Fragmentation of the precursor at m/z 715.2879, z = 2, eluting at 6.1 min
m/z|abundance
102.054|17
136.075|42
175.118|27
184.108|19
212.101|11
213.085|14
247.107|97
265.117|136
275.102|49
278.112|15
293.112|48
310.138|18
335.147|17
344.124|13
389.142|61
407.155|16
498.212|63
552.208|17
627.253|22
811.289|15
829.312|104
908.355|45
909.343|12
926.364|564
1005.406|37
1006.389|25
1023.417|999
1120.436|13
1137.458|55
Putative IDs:
1. EYNPPDSEYC[Carbamidomethyl]R, probability 99%
Chemical formula: C60H84N16O23S
Share of listed intensity explained: 95%
Bond coverage: 8 of 10
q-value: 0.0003
Order taken from the database: E1-Y2, D6-S7
Ion assignments:
ion	m/z
y1	175.118
y2	335.147
y3	498.212
y4	627.253
y6	829.312
y7	926.364
y8	1023.417
y9	1137.458
b2	293.112
b3	407.155
y7-H2O	908.355
y7-NH3	909.343
y8-H2O	1005.406
y8-NH3	1006.389
y9-NH3	1120.436
b2-H2O	275.102
b3-H2O	389.142
a1	102.054
a2	265.117
NP-CO internal	184.108
NP internal	212.101
PD internal	213.085
YN internal	278.112
PPD internal	310.138
Y immonium	136.075

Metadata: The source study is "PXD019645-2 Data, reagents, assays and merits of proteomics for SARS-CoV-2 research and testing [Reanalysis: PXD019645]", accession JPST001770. Protein cleavage by trypsin. Spectra from Orbitrap Fusion Lumos.